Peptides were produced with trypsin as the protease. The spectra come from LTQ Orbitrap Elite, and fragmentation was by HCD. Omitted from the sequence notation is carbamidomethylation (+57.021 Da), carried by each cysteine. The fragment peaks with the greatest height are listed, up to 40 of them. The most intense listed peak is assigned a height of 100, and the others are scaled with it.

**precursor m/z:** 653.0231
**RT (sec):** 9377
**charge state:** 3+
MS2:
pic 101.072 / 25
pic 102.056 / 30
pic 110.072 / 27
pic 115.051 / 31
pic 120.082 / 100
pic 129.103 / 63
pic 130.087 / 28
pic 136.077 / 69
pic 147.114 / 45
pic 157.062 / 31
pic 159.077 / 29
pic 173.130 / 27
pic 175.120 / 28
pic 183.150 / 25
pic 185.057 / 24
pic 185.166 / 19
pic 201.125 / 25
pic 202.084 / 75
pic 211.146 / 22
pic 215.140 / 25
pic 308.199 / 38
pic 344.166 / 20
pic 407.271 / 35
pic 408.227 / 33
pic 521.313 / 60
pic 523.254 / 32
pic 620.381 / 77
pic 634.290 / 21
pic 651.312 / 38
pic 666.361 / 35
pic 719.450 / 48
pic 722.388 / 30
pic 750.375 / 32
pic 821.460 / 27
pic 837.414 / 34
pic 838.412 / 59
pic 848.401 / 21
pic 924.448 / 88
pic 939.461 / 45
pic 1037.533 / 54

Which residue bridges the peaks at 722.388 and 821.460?
The two peaks differ by 99.072; this matches valine (V), residue mass 99.068.

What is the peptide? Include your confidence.
SNPPIVNVVISSVQDNFK (prob. 99%)

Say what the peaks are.
m/z 101.072: imm(Q)
m/z 120.082: imm(F)
m/z 129.103: y1-H2O
m/z 130.087: y1-NH3
m/z 147.114: y1
m/z 173.130: IS-CO internal
m/z 183.150: PI-CO internal
m/z 185.057: b2-NH3
m/z 201.125: IS internal
m/z 202.084: b2
m/z 211.146: PI internal
m/z 308.199: PPI internal
m/z 408.227: y3
m/z 521.313: PPIVN internal
m/z 523.254: y4
m/z 620.381: PPIVNV internal
m/z 634.290: y5-NH3
m/z 651.312: y5
m/z 666.361: y12-H2O++
m/z 722.388: b7
m/z 821.460: b8
m/z 837.414: y7
m/z 924.448: y8
m/z 1037.533: y9

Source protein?
Uncharacterized protein (CAALFM_C700350CA, A0A1D8PQJ8), residues 71 to 88.